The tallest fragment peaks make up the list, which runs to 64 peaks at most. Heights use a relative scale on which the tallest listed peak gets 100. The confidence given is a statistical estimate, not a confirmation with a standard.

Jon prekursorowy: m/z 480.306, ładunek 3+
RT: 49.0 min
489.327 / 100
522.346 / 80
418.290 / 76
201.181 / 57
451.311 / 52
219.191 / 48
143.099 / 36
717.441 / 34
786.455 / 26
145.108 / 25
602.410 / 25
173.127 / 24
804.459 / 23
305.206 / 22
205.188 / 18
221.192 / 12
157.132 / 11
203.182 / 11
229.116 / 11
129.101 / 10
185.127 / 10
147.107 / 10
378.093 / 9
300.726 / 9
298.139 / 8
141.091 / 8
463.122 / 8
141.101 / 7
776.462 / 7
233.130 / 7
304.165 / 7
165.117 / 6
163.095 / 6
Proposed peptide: (itraq8)-LALDSIAK(itraq8)
Confidence: very high, 99%
Modifications: an iTRAQ 8-plex tag on the N-terminus and an iTRAQ 8-plex tag on K8 | Chemical formula: C51[13C]14H115N15[15N]2O18 | Monoisotopic mass: 1437.9016 Da | Explained intensity: 59% | Protein match: Small ribosomal subunit protein eS1 (RpS3A, P55830) | Position in protein: 191-198
Peak identities:
y1: 451.311
y2: 522.346
b1: 418.290
b2: 489.327
b3: 602.410
b4: 717.441
b5: 804.459
b5-H2O: 786.455
int. AL-CO: 157.132
int. AL: 185.127
int. LD: 229.116
intact tag: 305.206

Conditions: The sample is from Drosophila melanogaster. The study asks how Wolbachia (wMel) infection changes the phosphoproteome of the male reproductive system of Drosophila melanogaster, in relation to spermatogenesis. Male reproductive systems from Wolbachia-infected flies and uninfected (Wolbachia-free) flies were compared in three biological replicates each using iTRAQ labelling and phosphopeptide enrichment. Experimental condition: material: male reproductive system (testis, accessory gland, ejaculatory duct, ejaculatory bulb); extract: TiO2 phosphopeptide enrichment; mixed conditions: Wolbachia wMel-infected and uninfected males, 3 replicates each. Enzyme used for proteolysis: trypsin. MS2 spectra: HCD, acquired on Q Exactive HF.